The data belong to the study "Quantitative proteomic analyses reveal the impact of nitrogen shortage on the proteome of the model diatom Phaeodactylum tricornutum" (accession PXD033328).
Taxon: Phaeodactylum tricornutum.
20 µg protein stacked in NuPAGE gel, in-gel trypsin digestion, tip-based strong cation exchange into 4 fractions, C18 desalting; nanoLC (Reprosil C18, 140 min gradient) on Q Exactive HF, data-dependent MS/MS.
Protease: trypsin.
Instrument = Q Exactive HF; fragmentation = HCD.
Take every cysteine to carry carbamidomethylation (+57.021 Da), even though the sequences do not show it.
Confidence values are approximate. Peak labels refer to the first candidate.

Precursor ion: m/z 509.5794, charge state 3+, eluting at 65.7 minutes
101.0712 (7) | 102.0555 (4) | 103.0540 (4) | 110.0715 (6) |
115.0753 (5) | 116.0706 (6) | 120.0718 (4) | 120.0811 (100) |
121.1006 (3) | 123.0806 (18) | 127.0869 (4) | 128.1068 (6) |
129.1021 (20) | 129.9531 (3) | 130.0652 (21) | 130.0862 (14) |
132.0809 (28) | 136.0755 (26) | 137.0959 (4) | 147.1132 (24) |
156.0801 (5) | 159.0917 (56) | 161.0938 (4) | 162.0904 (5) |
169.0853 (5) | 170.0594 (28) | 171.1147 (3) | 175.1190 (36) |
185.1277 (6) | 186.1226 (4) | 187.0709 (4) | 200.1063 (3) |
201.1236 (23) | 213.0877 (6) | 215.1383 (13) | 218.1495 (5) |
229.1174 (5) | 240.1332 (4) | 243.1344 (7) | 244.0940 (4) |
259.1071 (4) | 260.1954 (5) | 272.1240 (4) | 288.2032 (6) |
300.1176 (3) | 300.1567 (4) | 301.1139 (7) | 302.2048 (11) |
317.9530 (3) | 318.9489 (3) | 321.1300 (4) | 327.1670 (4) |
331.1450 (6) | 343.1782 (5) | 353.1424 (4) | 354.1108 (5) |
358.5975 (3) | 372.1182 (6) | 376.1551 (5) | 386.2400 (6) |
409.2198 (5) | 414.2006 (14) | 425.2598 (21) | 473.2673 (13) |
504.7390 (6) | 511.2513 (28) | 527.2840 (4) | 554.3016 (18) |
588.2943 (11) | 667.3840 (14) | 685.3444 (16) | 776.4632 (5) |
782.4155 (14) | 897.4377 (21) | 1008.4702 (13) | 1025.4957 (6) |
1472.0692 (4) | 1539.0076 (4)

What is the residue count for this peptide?
12 residues in total.

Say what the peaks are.
175.1190,y1 +R
288.2032,y2 +I
425.2598,y3 +H
554.3016,y4 +E
667.3840,y5 +L
782.4155,y6 +D
897.4377,y7 +D
1025.4957,y8 +Q
1008.4702,y8-NH3
504.7390,y8-NH3++
101.0712,Imm-Q
102.0555,Imm-E
110.0715,Imm-H
159.0917,Imm-W

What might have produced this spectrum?
1. WSDLQDDLEHIR - 0.99

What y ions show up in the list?
y1, y2, y3, y4, y5, y6, y7 and y8.